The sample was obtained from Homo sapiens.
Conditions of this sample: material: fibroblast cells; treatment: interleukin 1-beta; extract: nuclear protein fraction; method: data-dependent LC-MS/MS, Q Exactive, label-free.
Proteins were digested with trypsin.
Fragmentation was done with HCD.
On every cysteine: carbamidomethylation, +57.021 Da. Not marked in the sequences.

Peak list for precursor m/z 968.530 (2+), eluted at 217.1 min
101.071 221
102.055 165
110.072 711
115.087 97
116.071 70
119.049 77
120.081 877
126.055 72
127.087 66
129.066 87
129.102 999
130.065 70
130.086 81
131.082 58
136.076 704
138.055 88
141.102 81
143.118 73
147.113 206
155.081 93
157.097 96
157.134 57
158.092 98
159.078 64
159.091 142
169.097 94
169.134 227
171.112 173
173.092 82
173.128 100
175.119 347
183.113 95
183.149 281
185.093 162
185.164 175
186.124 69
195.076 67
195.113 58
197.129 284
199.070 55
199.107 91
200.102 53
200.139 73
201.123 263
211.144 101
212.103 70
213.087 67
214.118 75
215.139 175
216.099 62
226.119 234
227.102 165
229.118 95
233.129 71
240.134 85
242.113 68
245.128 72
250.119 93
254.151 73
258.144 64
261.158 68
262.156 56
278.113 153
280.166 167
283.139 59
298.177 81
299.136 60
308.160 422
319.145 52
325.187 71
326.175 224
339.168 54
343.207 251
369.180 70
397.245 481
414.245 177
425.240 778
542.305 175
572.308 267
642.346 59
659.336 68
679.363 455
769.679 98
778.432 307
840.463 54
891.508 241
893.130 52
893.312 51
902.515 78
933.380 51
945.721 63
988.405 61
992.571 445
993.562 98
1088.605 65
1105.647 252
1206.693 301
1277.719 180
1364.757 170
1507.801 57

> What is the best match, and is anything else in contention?
1) (pyro)-QTLVFSATLTLVHQAPAR, fairly high, 90%

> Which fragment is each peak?
101.07 Imm-Q
110.07 Imm-H
120.08 Imm-F
131.08 int. SA-CO
141.10 int. AP-CO
155.08 int. AT-H2O
158.09 y1-NH3
159.08 int. SA
169.10 int. AP
173.09 int. AT
175.12 y1
185.09 a2
195.08 b2-H2O
197.13 int. TL-H2O
200.10 int. QA
213.09 b2
215.14 int. TL
240.13 int. APA
298.18 a3
308.16 b3-H2O
343.21 y3
397.25 a4
414.25 y4
425.24 b4
542.31 y5
572.31 b5
659.34 b6
679.36 y6
778.43 y7
891.51 y8
992.57 y9
1105.65 y10
1206.69 y11
1277.72 y12
1364.76 y13

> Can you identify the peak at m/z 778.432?
The peak at m/z 778.432 is assigned to y7, which represents the last 7 residues (VHQAPAR), charge 1+.

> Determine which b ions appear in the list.
b2, b4, b5 and b6.

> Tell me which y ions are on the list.
y1, y3, y4, y5, y6, y7, y8, y9, y10, y11, y12 and y13.